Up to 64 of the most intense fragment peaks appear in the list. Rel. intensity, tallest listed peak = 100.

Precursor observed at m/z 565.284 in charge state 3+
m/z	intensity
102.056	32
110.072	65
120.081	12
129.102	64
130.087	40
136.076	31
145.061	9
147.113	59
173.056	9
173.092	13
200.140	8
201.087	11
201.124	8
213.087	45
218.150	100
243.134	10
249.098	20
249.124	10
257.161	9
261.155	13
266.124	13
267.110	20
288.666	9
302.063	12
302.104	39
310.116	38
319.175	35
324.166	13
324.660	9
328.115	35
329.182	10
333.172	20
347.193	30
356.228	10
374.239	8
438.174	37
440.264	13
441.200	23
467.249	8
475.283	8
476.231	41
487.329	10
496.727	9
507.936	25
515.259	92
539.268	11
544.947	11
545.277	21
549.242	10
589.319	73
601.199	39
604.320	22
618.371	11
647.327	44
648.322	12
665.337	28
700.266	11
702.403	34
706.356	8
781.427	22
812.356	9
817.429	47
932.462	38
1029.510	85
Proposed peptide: (carb)-EHQKVPDDLLEEAK
Probability: 0.60
Marked peaks:
102.06: imm. E
110.07: imm. H
129.10: y1-H2O
130.09: y1-NH3
145.06: a1
147.11: y1
173.06: b1
173.09: internal EA-CO
200.14: y2-H2O
201.09: internal EA
201.12: y2-NH3
213.09: internal PD
218.15: y2
243.13: internal LE
257.16: internal QK
266.12: internal HQ
310.12: b2
324.17: b5-H2O^2
324.66: b5-NH3^2
328.12: internal PDD
329.18: y3-H2O
333.17: b5^2
347.19: y3
356.23: internal QKV
438.17: b3
441.20: internal PDDL
476.23: y4
496.73: b8^2
507.94: y13^3
515.26: y9^2
549.24: b4-NH3
589.32: y5
647.33: b5-H2O
665.34: b5
702.40: y6
817.43: y7
932.46: y8
1029.51: y9

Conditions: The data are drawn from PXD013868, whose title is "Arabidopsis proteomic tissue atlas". Biological source: Arabidopsis thaliana. Recorded for this sample: strain: Columbia-0; genotype: wild type. Enzymatic digestion was performed using trypsin. MS2 spectra: HCD, acquired on Q Exactive HF.